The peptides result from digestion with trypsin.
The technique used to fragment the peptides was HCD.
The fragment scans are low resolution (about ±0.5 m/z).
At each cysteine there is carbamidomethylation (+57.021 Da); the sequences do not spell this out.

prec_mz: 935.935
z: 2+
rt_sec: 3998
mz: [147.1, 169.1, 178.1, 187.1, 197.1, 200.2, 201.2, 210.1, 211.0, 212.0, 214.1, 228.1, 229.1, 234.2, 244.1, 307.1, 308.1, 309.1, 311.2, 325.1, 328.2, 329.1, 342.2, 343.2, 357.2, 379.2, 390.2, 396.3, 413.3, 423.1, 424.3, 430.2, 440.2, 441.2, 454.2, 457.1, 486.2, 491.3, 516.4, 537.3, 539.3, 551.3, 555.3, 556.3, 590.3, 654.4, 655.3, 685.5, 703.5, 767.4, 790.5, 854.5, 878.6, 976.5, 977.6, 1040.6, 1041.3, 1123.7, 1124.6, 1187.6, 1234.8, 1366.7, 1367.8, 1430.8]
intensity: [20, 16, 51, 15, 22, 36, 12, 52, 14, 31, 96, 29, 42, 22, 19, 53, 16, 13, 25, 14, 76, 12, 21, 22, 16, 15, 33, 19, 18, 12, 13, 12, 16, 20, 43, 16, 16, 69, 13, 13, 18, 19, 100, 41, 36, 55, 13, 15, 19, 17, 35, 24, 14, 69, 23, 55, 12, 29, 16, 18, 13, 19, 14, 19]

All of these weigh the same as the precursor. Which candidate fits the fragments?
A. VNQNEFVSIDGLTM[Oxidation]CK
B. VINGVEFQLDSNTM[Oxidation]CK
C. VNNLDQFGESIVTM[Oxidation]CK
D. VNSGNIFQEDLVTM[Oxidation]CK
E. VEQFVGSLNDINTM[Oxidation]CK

The answer is C, VNNLDQFGESIVTM[Oxidation]CK. Count the b and y ions that match: 7 for A, 5 for B, 13 for C, 7 for D and 8 for E.

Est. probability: 99%
Labelled peaks: {"y4": 555.3, "b2": 214.1, "b3": 328.2, "y5": 654.4, "y9": 1040.6, "y2": 307.1, "y3": 454.2, "b3-NH3": 311.2, "y7": 854.5, "b2-NH3": 197.1, "b4": 441.2, "y1": 147.1, "y12": 1430.8, "b5-NH3": 539.3, "y10": 1187.6, "a4": 413.3, "y6": 767.4, "b4-NH3": 424.3, "y4-H2O": 537.3, "y5 M+1": 655.3}